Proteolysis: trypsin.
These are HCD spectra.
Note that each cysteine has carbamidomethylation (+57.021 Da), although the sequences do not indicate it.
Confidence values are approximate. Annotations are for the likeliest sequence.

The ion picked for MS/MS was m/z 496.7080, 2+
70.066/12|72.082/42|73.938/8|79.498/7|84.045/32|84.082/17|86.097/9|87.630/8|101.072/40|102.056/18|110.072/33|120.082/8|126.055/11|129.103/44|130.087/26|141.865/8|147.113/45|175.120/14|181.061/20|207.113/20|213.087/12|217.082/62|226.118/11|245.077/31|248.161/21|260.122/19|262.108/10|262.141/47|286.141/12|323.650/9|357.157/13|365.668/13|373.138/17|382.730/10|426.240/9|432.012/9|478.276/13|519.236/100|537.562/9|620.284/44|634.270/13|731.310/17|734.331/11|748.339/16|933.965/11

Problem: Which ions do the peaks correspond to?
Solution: 70.07 (imm(P)), 84.05 (imm(E-H2O)), 101.07 (imm(Q)), 102.06 (imm(E)), 175.12 (y1), 217.08 (a2), 245.08 (b2), 260.12 (y4++), 365.67 (y6-H2O++), 373.14 (b3), 519.24 (y4), 620.28 (y5), 731.31 (y6-NH3), 748.34 (y6)

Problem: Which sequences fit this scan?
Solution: DEQTPCSR
Match probability: 95%